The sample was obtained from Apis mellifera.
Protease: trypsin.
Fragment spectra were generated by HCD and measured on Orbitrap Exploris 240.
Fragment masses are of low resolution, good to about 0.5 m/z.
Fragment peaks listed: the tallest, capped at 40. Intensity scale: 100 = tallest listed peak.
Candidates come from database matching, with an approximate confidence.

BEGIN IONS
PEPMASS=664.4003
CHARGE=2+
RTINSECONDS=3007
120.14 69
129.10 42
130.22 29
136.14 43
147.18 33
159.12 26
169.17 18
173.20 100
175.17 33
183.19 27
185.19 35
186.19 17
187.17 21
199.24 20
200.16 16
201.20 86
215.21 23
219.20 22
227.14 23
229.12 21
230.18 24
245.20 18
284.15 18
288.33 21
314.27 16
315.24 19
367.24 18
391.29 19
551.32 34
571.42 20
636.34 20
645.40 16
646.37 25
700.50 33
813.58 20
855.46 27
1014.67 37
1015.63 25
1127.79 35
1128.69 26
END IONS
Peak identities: 173.20 a2, 175.17 y1, 183.19 b2-H2O, 201.20 b2, 314.27 b3, 571.42 y5, 700.50 y6, 813.58 y7, 1014.67 y9, 1015.63 y9 iso1, 1127.79 y10, 1128.69 y10 iso1
Sequence: TVLSNLEAILVR (confident)
Modified residues: none
Chemical formula: C59H106N16O18
Monoisotopic mass: 1326.7871 Da
Precursor error: -0.8 ppm
Bond coverage: 6 of 11
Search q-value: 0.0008
Protein match: Basement membrane-specific heparan sulfate proteoglycan core protein isoform X32 (LOC409722, A0A7M7MMJ1)
Residues: 2058-2069
Species: Apis mellifera
Observed mass: 1326.786 Da
Order not shown by the fragments: T1-V2, S4-N5, A8-V11